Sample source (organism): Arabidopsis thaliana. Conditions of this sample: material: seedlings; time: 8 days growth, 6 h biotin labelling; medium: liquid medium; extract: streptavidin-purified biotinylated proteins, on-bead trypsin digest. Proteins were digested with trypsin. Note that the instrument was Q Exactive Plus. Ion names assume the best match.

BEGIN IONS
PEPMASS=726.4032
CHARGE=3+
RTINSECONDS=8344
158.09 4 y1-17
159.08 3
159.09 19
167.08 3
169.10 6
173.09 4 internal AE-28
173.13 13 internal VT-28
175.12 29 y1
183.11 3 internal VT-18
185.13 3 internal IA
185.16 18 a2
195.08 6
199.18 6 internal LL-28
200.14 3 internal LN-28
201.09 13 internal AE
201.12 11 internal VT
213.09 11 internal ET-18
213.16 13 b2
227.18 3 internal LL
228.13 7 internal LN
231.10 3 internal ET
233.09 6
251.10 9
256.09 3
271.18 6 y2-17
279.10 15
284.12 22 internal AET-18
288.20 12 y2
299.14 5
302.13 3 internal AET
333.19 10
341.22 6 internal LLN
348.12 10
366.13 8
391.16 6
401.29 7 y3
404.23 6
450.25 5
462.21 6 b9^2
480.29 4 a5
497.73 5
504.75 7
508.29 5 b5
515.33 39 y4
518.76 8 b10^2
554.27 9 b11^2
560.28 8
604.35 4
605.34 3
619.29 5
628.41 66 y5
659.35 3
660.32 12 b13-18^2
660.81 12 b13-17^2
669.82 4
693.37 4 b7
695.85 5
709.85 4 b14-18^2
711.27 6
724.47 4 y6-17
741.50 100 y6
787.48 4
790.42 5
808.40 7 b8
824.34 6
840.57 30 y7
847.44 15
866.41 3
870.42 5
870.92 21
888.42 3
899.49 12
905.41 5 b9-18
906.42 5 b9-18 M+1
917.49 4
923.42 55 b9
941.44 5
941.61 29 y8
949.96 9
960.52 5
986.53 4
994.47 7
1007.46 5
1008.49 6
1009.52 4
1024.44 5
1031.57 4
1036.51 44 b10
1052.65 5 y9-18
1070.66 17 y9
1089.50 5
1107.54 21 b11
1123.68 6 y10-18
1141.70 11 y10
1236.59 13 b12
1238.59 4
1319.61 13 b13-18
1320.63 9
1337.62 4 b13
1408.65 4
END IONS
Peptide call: LVTGHNADDIAETVLLNILR
Certainty: very strong, 99%
Theoretical neutral mass: 2176.1852 Da
Precursor error: +1.2 ppm
Backbone bonds with an ion: 15 of 19
Neutral mass: 2176.188 Da